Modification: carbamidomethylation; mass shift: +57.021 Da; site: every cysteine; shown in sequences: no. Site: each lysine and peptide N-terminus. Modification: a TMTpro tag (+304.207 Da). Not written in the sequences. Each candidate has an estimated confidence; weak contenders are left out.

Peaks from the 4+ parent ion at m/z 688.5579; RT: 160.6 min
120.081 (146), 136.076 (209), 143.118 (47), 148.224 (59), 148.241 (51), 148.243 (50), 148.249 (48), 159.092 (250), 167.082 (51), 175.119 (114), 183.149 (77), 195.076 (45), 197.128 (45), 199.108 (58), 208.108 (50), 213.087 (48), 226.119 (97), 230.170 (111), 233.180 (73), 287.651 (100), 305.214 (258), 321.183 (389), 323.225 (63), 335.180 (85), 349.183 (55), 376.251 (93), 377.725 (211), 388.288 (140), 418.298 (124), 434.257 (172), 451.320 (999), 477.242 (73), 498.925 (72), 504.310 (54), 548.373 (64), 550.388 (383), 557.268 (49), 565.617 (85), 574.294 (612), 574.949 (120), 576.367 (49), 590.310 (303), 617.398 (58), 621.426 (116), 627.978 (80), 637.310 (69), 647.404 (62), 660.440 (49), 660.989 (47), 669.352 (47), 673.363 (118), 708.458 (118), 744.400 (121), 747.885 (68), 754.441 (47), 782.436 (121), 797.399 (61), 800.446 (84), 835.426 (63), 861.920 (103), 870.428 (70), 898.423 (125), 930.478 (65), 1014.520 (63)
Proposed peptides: {"ESS[Phospho]PLYS[Phospho]PT[Phospho]FSDSTSAVK": 0.20, "ESS[Phospho]PLYS[Phospho]PTFS[Phospho]DSTSAVK": 0.15, "ESS[Phospho]PLYS[Phospho]PTFSDS[Phospho]TSAVK": 0.10, "ESS[Phospho]PLY[Phospho]S[Phospho]PTFSDSTSAVK": 0.10, "something unlisted": 0.45}
Measured neutral mass: 2750.202 Da
What each peak is, taking the likeliest candidate:
m/z 120.081: imm(F)
m/z 136.076: imm(Y)
m/z 305.214: tag ion
m/z 434.257: b1
m/z 451.320: y1
m/z 550.388: y2
m/z 590.310: b3-H3PO4
m/z 621.426: y3
m/z 708.458: y4
m/z 800.446: b5-H3PO4
m/z 870.428: a5
m/z 898.423: b5

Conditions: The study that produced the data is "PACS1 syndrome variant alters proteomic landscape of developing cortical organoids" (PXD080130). The sample was taken from Homo sapiens. Organoids were sonicated and digested with trypsin on S-Traps, then labelled in five TMTpro 16-plexes with a pooled reference channel. Peptides were split for high-pH reverse-phase fractionation (8 fractions) and Fe-NTA phosphopeptide enrichment (5 fractions), then analysed on an Orbitrap Fusion Lumos. Experimental condition: material: cortical organoids. The protease used was trypsin. The mass spectrometer used was Orbitrap Fusion Lumos, with HCD as the fragmentation method.